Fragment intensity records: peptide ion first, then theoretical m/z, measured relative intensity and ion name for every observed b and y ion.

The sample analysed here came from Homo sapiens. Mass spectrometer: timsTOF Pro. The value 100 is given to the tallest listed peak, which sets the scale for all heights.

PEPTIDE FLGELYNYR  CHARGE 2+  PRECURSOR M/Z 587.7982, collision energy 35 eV
261.1598 : 49 "b2",
318.1812 : 59 "b3",
338.1823 : 50 "y2",
452.2252 : 38 "y3",
615.2885 : 64 "y4",
728.3726 : 71 "y5",
857.4152 : 33 "y6",
914.4366 : 100 "y7",
1000.4775 : 13 "b8",
1027.5208 : 30 "y8"

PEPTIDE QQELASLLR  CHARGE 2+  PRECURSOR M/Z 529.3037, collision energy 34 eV
288.2030 : 94 "y2",
401.2871 : 37 "y3",
488.3191 : 65 "y4",
559.3562 : 61 "y5",
672.4403 : 83 "y6",
801.4828 : 100 "y7",
929.5414 : 57 "y8"

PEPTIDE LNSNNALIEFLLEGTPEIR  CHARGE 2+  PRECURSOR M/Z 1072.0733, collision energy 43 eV
514.2984 : 69 "y4",
543.2521 : 45 "b5",
614.2892 : 37 "b6",
615.3461 : 43 "y5",
672.3675 : 100 "y6",
727.3734 : 67 "b7",
801.4101 : 27 "y7",
840.4574 : 38 "b8",
914.4942 : 46 "y8",
969.5000 : 27 "b9",
1027.5782 : 36 "y9",
1116.5684 : 36 "b10",
1174.6466 : 22 "y10",
1303.6892 : 18 "y11",
1342.7366 : 34 "b12",
1416.7733 : 43 "y12",
1600.8945 : 6 "y14"

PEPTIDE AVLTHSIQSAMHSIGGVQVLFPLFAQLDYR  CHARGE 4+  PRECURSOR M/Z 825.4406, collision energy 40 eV
338.1823 : 31 "y2",
561.8007 : 47 "y9^2",
609.3355 : 22 "b6",
635.3350 : 56 "y10^2",
638.8270 : 67 "b12^2",
738.8850 : 39 "b14^2",
765.3890 : 38 "y6",
795.9065 : 97 "b16^2",
845.4407 : 100 "b17^2",
909.4700 : 40 "b18^2",
912.4574 : 40 "y7",
959.0042 : 38 "b19^2",
1025.5415 : 27 "y8",
1089.0804 : 46 "b21^2",
1122.5942 : 34 "y9",
1269.6626 : 29 "y10"

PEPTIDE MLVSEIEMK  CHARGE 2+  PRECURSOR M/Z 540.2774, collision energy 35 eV
245.1318 : 46 "b2",
278.1533 : 54 "y2",
344.2002 : 58 "b3",
407.1959 : 56 "y3",
520.2800 : 41 "y4",
649.3225 : 36 "y5",
736.3546 : 44 "y6",
835.4230 : 100 "y7",
948.5070 : 32 "y8"

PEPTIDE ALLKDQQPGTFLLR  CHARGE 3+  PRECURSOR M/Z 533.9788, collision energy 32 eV
175.1190 : 5 "y1",
288.2030 : 23 "y2",
401.2871 : 33 "y3",
402.2423 : 55 "y7^2",
466.2716 : 39 "y8^2",
541.3344 : 22 "b5",
548.3555 : 48 "y4",
649.4032 : 100 "y5",
669.3930 : 47 "b6",
706.4246 : 51 "y6",
797.4516 : 7 "b7",
803.4774 : 30 "y7",
931.5359 : 38 "y8",
1174.6215 : 23 "y10"

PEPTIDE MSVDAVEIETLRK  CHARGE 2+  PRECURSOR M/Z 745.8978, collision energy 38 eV
416.2980 : 34 "y3",
433.1751 : 6 "b4",
504.2122 : 53 "b5",
517.3456 : 55 "y4",
646.3882 : 43 "y5",
759.4723 : 68 "y6",
888.5149 : 94 "y7",
987.5833 : 71 "y8",
1058.6205 : 100 "y9",
1173.6473 : 58 "y10",
1272.7158 : 40 "y11"

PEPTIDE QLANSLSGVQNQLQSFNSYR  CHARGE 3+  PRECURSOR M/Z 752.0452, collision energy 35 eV
242.1499 : 6 "b2",
507.7538 : 80 "y8^2",
514.2620 : 29 "b5",
539.2573 : 41 "y4",
628.8046 : 63 "y10^2",
686.3256 : 46 "y5",
714.3781 : 53 "b7",
771.3995 : 51 "b8",
773.3577 : 100 "y6",
901.4163 : 74 "y7",
998.5266 : 43 "b10",
1014.5003 : 50 "y8",
1142.5588 : 25 "y9",
1540.7502 : 21 "y13"

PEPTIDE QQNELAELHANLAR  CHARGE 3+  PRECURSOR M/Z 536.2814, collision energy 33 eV
341.1932 : 100 "y6^2",
397.7352 : 67 "y7^2",
462.2565 : 26 "y8^2",
473.2831 : 41 "y4",
497.7751 : 26 "y9^2",
544.3202 : 26 "y5",
681.3791 : 32 "y6",
794.4631 : 34 "y7",
923.5057 : 28 "y8",
994.5428 : 23 "y9"